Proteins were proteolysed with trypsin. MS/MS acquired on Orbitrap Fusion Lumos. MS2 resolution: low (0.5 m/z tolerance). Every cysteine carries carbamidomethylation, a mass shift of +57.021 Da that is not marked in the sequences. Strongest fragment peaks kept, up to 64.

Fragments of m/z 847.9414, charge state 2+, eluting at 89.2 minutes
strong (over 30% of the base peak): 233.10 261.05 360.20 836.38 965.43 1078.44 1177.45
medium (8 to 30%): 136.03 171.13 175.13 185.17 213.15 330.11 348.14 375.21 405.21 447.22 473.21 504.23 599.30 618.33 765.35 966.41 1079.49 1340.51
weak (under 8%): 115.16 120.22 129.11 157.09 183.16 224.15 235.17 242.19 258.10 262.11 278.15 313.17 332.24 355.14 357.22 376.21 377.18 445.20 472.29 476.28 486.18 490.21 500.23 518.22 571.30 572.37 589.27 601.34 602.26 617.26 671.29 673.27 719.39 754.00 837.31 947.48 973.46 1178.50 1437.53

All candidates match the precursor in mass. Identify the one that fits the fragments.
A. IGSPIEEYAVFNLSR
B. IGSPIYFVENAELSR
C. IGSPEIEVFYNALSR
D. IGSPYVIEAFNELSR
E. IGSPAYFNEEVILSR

Option D: IGSPYVIEAFNELSR.

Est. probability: 99%
Annotated peaks: 136.03 Imm-Y, 157.09 y(1)-H2O, 171.13 b(2), 175.13 y(1), 258.10 b(3), 262.11 y(2), 355.14 b(4), 357.22 y(3)-H2O, 375.21 y(3), 486.18 y(4)-H2O, 490.21 a(5), 500.23 b(5)-H2O, 504.23 y(4), 518.22 b(5), 599.30 b(6)-H2O, 601.34 y(5)-NH3, 617.26 b(6), 618.33 y(5), 719.39 y(12)++, 765.35 y(6), 836.38 y(7), 837.31 y(7) isotope, 947.48 y(8)-H2O, 965.43 y(8), 966.41 y(8) isotope, 1078.44 y(9), 1079.49 y(9) isotope, 1177.45 y(10), 1178.50 y(10) isotope, 1340.51 y(11)